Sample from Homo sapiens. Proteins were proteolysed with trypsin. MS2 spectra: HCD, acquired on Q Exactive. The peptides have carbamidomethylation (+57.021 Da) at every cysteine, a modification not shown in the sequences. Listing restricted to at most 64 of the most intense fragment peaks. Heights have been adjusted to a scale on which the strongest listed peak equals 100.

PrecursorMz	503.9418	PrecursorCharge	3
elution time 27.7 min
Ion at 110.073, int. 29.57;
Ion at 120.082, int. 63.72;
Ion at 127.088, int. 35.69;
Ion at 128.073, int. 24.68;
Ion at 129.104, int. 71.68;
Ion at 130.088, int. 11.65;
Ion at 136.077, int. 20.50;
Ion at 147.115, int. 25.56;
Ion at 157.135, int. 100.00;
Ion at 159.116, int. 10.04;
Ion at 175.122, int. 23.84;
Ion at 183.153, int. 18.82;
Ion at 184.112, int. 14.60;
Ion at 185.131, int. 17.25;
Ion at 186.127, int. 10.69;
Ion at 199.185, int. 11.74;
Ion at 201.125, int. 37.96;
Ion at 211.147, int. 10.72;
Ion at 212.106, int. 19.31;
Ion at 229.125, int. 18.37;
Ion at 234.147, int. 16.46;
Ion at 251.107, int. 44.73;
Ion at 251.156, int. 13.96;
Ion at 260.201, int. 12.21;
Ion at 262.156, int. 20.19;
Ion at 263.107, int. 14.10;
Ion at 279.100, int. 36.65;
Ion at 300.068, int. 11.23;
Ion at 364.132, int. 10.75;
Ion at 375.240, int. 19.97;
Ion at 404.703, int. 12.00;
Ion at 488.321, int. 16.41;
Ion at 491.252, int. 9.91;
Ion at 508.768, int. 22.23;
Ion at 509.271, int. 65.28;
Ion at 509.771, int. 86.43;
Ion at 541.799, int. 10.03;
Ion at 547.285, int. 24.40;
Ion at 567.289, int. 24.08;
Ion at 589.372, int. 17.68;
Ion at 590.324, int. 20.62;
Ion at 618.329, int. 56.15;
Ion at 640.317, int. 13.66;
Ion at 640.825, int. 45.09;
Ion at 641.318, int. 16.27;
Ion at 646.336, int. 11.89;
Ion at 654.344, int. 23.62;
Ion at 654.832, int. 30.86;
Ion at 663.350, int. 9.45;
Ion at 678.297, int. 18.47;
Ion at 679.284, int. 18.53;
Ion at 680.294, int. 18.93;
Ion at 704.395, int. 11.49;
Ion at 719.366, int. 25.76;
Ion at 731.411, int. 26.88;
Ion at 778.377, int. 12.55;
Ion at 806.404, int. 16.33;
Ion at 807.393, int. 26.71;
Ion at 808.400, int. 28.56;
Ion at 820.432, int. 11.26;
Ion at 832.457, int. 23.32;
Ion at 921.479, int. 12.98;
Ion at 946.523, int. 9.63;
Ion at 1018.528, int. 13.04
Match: AIQDHLLEVEQSK [confident, 99%]
Formula: C65H108N18O23
Share of listed intensity explained: 27%
Cleavages seen: 8 of 12
Species: Homo sapiens
Residues the ladder does not order: A1-I2, Q3-D4, H5-L6, E10-Q11
Assignments: imm H 110.073 | y1-H2O 129.104 | y1-NH3 130.088 | y1 147.115 | a2 157.135 | b2 185.131 | y2 234.147 | y4 491.252 | y9++ 541.799 | y5 590.324 | y11-H2O++ 654.344 | y11-NH3++ 654.832 | y11++ 663.350 | y6 719.366 | y7 832.457